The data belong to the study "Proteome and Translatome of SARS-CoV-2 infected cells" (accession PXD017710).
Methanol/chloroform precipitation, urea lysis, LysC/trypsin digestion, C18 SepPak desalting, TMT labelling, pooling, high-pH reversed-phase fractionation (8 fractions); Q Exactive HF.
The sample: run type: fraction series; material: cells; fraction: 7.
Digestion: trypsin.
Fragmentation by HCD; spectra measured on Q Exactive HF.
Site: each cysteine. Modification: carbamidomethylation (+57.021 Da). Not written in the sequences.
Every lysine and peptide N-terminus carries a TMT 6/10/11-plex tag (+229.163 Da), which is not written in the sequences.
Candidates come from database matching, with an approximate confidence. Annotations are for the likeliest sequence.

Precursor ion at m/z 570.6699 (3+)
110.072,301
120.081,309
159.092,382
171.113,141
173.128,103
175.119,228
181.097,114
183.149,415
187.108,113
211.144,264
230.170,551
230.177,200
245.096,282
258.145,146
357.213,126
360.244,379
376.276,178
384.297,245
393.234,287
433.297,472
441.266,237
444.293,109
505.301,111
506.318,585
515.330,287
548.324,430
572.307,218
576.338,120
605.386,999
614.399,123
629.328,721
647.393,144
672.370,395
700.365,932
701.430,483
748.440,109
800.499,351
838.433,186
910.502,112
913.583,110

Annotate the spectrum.
y1 175.119, y4 444.293, y5 515.330, y6 614.399, y7 701.430, y8 800.499, y9 913.583, b3 441.266, b4 572.307, b5 629.328, b6 700.365, b8 910.502, a6 672.370, internal-SVA 258.145, internal-VSVA 357.213, whole tag 230.170

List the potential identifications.
GPGMGAPLVSVAVVAR (high)